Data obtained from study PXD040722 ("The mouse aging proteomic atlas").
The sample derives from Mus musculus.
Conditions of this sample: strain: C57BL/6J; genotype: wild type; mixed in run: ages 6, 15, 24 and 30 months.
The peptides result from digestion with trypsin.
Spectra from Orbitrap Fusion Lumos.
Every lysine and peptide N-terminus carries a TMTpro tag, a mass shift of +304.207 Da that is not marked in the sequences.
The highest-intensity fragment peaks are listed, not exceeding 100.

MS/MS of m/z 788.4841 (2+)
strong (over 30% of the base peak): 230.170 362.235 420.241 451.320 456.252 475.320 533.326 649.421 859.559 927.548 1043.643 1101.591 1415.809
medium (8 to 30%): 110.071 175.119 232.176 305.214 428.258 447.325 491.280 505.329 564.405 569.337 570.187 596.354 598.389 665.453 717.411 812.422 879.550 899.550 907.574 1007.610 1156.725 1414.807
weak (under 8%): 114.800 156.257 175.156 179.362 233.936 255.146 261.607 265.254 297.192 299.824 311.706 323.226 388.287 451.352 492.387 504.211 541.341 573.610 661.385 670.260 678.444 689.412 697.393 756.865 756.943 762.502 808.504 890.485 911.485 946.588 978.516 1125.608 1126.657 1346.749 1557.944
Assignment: DLPSPLPTK - 99%
Formula: C60[13C]14H124N12[15N]4O20
Calculated mass: 1574.9529 Da
Bonds covered: 7 of 8
Source protein: Cold shock domain-containing protein C2 (Csdc2, Q91YQ3)
Residues: 45-53
Stretches of unproven order: P7-T8
Peaks accounted for:
m/z 305.21: cleaved tag
m/z 420.24: b1
m/z 451.32: y1
m/z 505.33: a2
m/z 533.33: b2
m/z 649.42: y3
m/z 689.41: a4
m/z 717.41: b4
m/z 762.50: y4
m/z 859.56: y5
m/z 899.55: a6
m/z 927.55: b6
m/z 946.59: y6
m/z 1043.64: y7
m/z 1156.73: y8